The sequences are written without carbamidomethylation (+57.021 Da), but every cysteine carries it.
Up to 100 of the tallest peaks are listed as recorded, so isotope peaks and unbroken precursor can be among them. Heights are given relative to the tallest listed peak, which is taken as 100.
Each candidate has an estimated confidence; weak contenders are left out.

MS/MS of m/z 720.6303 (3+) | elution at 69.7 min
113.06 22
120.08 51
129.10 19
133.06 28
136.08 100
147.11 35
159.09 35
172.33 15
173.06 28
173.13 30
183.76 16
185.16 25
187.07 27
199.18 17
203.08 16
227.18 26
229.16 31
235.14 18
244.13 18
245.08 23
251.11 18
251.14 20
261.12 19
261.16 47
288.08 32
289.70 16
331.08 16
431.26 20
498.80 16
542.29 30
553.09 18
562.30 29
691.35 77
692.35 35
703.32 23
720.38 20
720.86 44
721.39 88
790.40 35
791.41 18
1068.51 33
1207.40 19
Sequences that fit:
1) GDDEEGECSIDYVEMAVNK (confidence 99%)
Calculated mass: 2158.8671 Da
Precursor mass error: +0.9 ppm
Explained intensity: 49%
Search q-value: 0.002
Source protein: Cytosolic 10-formyltetrahydrofolate dehydrogenase (ALDH1L1, O75891)
Neutral mass: 2158.869 Da
Stretches of unproven order: G1-D2, E4-I10, A16-V17
Annotated peaks:
y1-H2O 129.10
Imm-Y 136.08
y1 147.11
b2 173.06
EG internal 187.07
MA internal 203.08
y2-NH3 244.13
DE internal 245.08
y2 261.16
b3 288.08
y4 431.26
y5 562.30
y6 691.35
y6 isotope 692.35
y7 790.40
y7 isotope 791.41
y9 1068.51
b11 1207.40

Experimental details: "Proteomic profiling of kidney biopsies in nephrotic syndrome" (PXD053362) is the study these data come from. organism=Homo sapiens. Protease: trypsin. Setup: Orbitrap Exploris 480, HCD.